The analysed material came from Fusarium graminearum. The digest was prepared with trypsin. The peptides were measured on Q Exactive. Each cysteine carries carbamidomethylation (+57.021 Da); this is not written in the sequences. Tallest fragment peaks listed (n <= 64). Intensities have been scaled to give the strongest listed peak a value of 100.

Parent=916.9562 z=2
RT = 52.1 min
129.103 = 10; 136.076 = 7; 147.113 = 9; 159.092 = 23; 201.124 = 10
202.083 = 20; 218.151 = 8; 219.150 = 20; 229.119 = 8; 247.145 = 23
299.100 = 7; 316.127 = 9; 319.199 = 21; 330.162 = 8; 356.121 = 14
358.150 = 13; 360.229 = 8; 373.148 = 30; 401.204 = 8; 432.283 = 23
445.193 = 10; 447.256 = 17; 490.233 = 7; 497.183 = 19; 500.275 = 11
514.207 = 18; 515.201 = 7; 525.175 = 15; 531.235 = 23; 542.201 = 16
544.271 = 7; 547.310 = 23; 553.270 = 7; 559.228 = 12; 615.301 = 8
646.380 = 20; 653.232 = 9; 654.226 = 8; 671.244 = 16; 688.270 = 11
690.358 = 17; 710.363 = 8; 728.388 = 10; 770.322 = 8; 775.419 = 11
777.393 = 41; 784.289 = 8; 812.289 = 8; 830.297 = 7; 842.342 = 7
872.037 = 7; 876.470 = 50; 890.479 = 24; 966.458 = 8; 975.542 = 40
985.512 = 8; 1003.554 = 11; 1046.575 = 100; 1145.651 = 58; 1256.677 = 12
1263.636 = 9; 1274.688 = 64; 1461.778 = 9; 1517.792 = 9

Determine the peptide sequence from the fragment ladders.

The neutral mass of the precursor (m/z 916.9562, 2+) is 1831.898 Da.

Start at 19.018 (water plus a proton) and follow the y series from the C-terminus:
y1 147.113: +128.095 = K
y2 218.151: +71.038 = A
y3 319.199: +101.048 = T
y4 432.283: +113.084 = L/I
y5 547.310: +115.027 = D
y6 646.380: +99.070 = V
y7 775.419: +129.039 = E
y8 876.470: +101.051 = T
y9 975.542: +99.072 = V
y10 1046.575: +71.033 = A
y11 1145.651: +99.076 = V
y12 1274.688: +129.037 = E
y14 1517.792: +243.104 = a gap that could be D + K, or D + Q, or E + N, or G + W
From the last y ion up to MH+: 315.11 = a gap that could be E + W

b series, N-terminal end first, starting from the mass of a proton (1.007):
b2 202.083: +201.076 = a gap that could be N + S
b3 316.127: +114.044 = N
b4 373.148: +57.021 = G
b5 559.228: +186.080 = W
b6 688.270: +129.042 = E

Sequence with mass gaps: [201.076 Da]NGWEVAVTEVDLTAK. Each L may be isoleucine.

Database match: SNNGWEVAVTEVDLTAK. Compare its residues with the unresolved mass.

- SN: calculated 201.075, observed 201.076
The peptide's calculated mass is 1831.895 Da.

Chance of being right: 0.99
Fragment matches: y1-H2O = 129.103; y1 = 147.113; immonium W = 159.092; y2-NH3 = 201.124; b2 = 202.083; y2 = 218.151; EV internal = 229.119; b3-NH3 = 299.100; b3 = 316.127; y3 = 319.199; b4-NH3 = 356.121; NGW internal = 358.150; b4 = 373.148; AVTE internal = 401.204; y4 = 432.283; TEVD internal = 445.193; a5 = 531.235; b5-NH3 = 542.201; y5 = 547.310; b5 = 559.228; y6 = 646.380; b6-NH3 = 671.244; b6 = 688.270; y7 = 775.419; y8 = 876.470; y9 = 975.542; y10 = 1046.575; y11 = 1145.651; y12-H2O = 1256.677; y12 = 1274.688; y14 = 1517.792